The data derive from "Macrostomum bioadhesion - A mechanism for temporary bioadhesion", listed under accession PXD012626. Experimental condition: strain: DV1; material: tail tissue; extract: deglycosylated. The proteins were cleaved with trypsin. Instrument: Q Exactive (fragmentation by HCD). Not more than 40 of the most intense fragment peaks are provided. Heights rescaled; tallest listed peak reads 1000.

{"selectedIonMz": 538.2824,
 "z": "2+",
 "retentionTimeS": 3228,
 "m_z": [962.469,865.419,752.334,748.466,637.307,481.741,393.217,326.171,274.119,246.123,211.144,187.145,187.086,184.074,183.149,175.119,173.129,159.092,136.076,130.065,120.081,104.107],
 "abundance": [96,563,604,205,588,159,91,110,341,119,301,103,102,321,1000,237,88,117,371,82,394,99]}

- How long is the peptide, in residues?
  A total of 8 residues.

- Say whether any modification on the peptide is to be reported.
  No, there is none to report.

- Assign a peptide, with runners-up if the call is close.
  LPLDWFER
Assignment confidence: 99%

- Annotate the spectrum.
  imm(F) (120.081) | imm(W) (159.092) | y1 (175.119) | a2 (183.149) | b2 (211.144) | int. PLD (326.171) | y7^2 (481.741) | y4 (637.307) | y5 (752.334) | y6 (865.419) | y7 (962.469)

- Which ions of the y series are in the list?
  y1, y4, y5, y6 and y7.

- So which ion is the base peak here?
  m/z 183.149 is identified as a2, representing the first 2 residues (LP), charge 1+, minus CO.

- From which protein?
  BTB domain-containing protein (A0A1I8HIE9), residues 169 to 176; the same sequence is also encoded elsewhere (other genes: 5).